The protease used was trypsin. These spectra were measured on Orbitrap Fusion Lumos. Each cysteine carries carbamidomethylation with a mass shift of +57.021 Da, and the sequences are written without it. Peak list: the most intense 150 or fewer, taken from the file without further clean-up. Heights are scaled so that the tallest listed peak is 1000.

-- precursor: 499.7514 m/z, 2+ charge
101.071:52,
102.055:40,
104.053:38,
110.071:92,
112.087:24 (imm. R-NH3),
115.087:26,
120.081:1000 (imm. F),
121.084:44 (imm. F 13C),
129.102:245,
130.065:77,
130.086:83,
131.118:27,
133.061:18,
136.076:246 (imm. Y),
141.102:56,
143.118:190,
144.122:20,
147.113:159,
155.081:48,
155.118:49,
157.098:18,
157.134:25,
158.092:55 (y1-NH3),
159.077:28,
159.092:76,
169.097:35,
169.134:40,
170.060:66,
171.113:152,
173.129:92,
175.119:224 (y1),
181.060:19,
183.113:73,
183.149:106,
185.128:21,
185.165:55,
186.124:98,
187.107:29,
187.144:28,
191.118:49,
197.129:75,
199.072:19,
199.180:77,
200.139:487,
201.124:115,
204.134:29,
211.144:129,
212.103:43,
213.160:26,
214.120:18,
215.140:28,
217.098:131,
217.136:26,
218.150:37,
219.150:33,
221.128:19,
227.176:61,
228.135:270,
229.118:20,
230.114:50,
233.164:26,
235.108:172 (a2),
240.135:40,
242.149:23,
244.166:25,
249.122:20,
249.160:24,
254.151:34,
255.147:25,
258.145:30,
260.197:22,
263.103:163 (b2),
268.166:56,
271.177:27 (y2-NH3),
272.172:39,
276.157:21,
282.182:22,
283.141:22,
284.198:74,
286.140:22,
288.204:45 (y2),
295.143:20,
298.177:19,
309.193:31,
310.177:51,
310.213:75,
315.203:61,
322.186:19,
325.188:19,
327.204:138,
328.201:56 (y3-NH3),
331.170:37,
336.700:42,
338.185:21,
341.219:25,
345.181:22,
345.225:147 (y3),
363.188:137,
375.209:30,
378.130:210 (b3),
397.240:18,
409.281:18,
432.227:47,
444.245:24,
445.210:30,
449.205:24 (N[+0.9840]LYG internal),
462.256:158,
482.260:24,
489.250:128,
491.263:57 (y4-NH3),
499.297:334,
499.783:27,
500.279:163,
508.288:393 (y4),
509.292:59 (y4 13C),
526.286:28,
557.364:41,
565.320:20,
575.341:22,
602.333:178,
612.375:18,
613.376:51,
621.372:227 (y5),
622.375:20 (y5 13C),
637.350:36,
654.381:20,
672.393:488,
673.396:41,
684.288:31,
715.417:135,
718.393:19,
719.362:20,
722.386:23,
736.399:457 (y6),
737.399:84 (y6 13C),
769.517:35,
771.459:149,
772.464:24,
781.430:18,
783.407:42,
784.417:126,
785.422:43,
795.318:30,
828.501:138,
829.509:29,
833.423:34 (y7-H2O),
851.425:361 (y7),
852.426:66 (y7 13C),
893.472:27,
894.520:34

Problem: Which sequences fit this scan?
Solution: FDN[+0.9840]LYGIR
Confidence in the match: near certain
Lower-ranked matches: none found

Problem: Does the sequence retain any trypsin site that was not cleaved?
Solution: There are none.